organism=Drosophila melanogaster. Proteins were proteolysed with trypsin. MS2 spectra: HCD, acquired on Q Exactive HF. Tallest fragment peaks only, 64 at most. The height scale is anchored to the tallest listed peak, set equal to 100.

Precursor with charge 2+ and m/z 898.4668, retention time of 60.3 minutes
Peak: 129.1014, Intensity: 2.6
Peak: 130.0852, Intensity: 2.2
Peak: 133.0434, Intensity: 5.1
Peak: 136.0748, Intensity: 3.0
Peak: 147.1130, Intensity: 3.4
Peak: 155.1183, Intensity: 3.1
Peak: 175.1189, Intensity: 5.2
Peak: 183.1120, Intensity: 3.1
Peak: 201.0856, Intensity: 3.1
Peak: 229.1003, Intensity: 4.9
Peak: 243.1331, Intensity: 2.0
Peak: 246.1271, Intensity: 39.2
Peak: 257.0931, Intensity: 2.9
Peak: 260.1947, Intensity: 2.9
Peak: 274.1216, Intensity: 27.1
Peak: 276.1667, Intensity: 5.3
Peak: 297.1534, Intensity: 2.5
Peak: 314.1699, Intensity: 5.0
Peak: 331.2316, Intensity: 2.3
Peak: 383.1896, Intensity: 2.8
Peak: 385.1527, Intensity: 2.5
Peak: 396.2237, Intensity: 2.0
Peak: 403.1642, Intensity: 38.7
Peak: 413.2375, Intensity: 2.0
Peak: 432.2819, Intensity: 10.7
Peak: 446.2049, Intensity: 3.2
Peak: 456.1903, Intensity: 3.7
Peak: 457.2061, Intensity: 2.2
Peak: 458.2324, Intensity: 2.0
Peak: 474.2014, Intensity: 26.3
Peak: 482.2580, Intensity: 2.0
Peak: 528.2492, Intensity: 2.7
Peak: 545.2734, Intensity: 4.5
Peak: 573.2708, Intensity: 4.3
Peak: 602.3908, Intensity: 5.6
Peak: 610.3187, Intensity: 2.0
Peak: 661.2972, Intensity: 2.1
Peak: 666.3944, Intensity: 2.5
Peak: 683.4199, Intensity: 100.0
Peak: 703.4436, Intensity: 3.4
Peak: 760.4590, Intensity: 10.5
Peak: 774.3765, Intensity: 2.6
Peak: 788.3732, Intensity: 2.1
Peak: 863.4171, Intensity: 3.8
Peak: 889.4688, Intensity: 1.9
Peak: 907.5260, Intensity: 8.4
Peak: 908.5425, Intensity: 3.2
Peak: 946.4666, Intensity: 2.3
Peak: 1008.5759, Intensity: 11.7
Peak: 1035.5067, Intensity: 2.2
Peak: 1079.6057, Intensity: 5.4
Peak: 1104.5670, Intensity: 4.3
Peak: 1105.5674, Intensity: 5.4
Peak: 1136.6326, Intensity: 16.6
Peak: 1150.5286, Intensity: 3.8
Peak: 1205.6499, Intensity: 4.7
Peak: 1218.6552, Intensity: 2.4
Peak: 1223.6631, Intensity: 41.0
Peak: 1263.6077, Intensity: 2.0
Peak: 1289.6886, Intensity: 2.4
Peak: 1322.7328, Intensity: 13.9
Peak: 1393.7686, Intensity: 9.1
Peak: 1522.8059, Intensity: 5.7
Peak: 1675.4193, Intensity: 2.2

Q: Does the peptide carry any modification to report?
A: Yes, the peptide is modified: carbamidomethylation on C1.

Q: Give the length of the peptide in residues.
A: The peptide is 18 residues long.

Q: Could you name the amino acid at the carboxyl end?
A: K = lysine.

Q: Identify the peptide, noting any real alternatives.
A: C[Carbamidomethyl]LEAVSGATFGTGITAIK, near certain

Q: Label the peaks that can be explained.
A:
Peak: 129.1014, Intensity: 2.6 y1-H2O
Peak: 130.0852, Intensity: 2.2 y1-NH3
Peak: 133.0434, Intensity: 5.1 a1
Peak: 136.0748, Intensity: 3.0 unknown
Peak: 147.1130, Intensity: 3.4 y1
Peak: 155.1183, Intensity: 3.1 unknown
Peak: 175.1189, Intensity: 5.2 unknown
Peak: 183.1120, Intensity: 3.1 unknown
Peak: 201.0856, Intensity: 3.1 EA internal
Peak: 229.1003, Intensity: 4.9 unknown
Peak: 243.1331, Intensity: 2.0 LE internal
Peak: 246.1271, Intensity: 39.2 a2
Peak: 257.0931, Intensity: 2.9 unknown
Peak: 260.1947, Intensity: 2.9 y2
Peak: 274.1216, Intensity: 27.1 b2
Peak: 276.1667, Intensity: 5.3 unknown
Peak: 297.1534, Intensity: 2.5 unknown
Peak: 314.1699, Intensity: 5.0 LEA internal
Peak: 331.2316, Intensity: 2.3 y3
Peak: 383.1896, Intensity: 2.8 unknown
Peak: 385.1527, Intensity: 2.5 b3-H2O
Peak: 396.2237, Intensity: 2.0 unknown
Peak: 403.1642, Intensity: 38.7 b3
Peak: 413.2375, Intensity: 2.0 LEAV internal
Peak: 432.2819, Intensity: 10.7 y4
Peak: 446.2049, Intensity: 3.2 a4
Peak: 456.1903, Intensity: 3.7 b4-H2O
Peak: 457.2061, Intensity: 2.2 unknown
Peak: 458.2324, Intensity: 2.0 unknown
Peak: 474.2014, Intensity: 26.3 b4
Peak: 482.2580, Intensity: 2.0 unknown
Peak: 528.2492, Intensity: 2.7 unknown
Peak: 545.2734, Intensity: 4.5 a5
Peak: 573.2708, Intensity: 4.3 b5
Peak: 602.3908, Intensity: 5.6 y6
Peak: 610.3187, Intensity: 2.0 unknown
Peak: 661.2972, Intensity: 2.1 unknown
Peak: 666.3944, Intensity: 2.5 unknown
Peak: 683.4199, Intensity: 100.0 unknown
Peak: 703.4436, Intensity: 3.4 y7
Peak: 760.4590, Intensity: 10.5 y8
Peak: 774.3765, Intensity: 2.6 unknown
Peak: 788.3732, Intensity: 2.1 unknown
Peak: 863.4171, Intensity: 3.8 unknown
Peak: 889.4688, Intensity: 1.9 prec-H2O++
Peak: 907.5260, Intensity: 8.4 y9
Peak: 908.5425, Intensity: 3.2 unknown
Peak: 946.4666, Intensity: 2.3 unknown
Peak: 1008.5759, Intensity: 11.7 y10
Peak: 1035.5067, Intensity: 2.2 unknown
Peak: 1079.6057, Intensity: 5.4 y11
Peak: 1104.5670, Intensity: 4.3 unknown
Peak: 1105.5674, Intensity: 5.4 unknown
Peak: 1136.6326, Intensity: 16.6 y12
Peak: 1150.5286, Intensity: 3.8 unknown
Peak: 1205.6499, Intensity: 4.7 y13-H2O
Peak: 1218.6552, Intensity: 2.4 unknown
Peak: 1223.6631, Intensity: 41.0 y13
Peak: 1263.6077, Intensity: 2.0 unknown
Peak: 1289.6886, Intensity: 2.4 unknown
Peak: 1322.7328, Intensity: 13.9 y14
Peak: 1393.7686, Intensity: 9.1 y15
Peak: 1522.8059, Intensity: 5.7 y16
Peak: 1675.4193, Intensity: 2.2 unknown